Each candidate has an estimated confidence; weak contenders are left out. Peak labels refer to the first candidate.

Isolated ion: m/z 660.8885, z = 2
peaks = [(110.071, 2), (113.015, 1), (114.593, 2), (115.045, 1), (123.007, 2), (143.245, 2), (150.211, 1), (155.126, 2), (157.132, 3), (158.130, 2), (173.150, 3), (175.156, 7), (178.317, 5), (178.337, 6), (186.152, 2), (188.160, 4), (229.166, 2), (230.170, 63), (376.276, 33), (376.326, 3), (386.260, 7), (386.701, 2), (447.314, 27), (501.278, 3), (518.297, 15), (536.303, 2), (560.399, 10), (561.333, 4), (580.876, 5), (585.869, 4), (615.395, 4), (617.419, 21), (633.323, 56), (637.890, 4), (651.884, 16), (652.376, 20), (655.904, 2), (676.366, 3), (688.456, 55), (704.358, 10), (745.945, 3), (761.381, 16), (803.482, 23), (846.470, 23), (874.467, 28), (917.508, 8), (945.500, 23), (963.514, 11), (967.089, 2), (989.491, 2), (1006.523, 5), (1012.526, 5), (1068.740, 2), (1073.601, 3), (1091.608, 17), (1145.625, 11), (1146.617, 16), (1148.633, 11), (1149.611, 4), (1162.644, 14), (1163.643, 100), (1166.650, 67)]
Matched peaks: 376.276: y_1, 447.314: y_2, 560.399: y_3, 617.419: y_4, 688.456: y_5, 803.482: y_6, 580.876: y_7++, 518.297: b_2, 633.323: b_3, 704.358: b_4, 761.381: b_5, 874.467: b_6, 945.500: b_7, 676.366: a_4, 846.470: a_6, 917.508: a_7, 651.884: prec-H2O++, 652.376: prec-NH3++, 230.170: tag ion
Top hit: C(cam)K(tmt)DAGLAK(tmt), high
Mods: carbamidomethylation on C1, a TMT 6/10/11-plex tag on K2 and a TMT 6/10/11-plex tag on K8 | Theoretical neutral mass: 1319.7637 Da | Mass error: -0.9 ppm | Bonds covered: 7 of 7 | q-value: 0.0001 | Neutral mass: 1319.762 Da | Stretches of unproven order: none

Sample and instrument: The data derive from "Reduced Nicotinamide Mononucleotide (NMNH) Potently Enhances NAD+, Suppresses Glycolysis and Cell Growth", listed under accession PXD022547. The origin of the sample is Homo sapiens. Sample details: material: cultured cells. For digestion, trypsin was used. The spectra come from Orbitrap Fusion Lumos, and fragmentation was by HCD.